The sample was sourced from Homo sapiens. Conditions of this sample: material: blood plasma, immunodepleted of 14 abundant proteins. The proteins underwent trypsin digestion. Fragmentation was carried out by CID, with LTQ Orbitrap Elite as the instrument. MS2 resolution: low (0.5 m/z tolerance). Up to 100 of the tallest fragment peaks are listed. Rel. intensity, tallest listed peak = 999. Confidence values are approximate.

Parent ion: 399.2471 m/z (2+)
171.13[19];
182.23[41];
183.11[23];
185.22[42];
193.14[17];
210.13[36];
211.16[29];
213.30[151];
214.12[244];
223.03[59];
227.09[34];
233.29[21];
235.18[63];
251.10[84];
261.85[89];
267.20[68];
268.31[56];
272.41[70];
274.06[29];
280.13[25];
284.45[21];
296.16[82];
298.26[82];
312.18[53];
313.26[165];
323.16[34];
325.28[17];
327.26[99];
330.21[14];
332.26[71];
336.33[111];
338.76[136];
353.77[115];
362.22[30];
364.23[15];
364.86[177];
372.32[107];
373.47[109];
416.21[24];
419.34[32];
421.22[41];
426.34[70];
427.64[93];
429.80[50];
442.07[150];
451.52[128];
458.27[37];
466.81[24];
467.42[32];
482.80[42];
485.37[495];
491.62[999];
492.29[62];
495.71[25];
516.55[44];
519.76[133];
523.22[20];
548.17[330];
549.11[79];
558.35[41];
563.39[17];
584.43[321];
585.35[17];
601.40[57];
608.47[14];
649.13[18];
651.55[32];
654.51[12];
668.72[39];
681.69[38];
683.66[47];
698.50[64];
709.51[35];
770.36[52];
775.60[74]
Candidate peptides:
1) VNVLPGAK, almost certain
Mass error: -1.3 ppm
Share of listed intensity explained: 25%
Bonds covered: 5 of 7
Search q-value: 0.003
Organism: Homo sapiens
Measured neutral mass: 796.480 Da
Termini: one end was not made by the enzyme
Ions assigned: 214.12 b(2) | 296.16 b(3)-NH3 | 313.26 b(3) | 372.32 y(4) | 426.34 b(4) | 485.37 y(5) | 563.39 b(6)-NH3 | 584.43 y(6) | 585.35 y(6) M+1 | 651.55 b(7) | 698.50 y(7)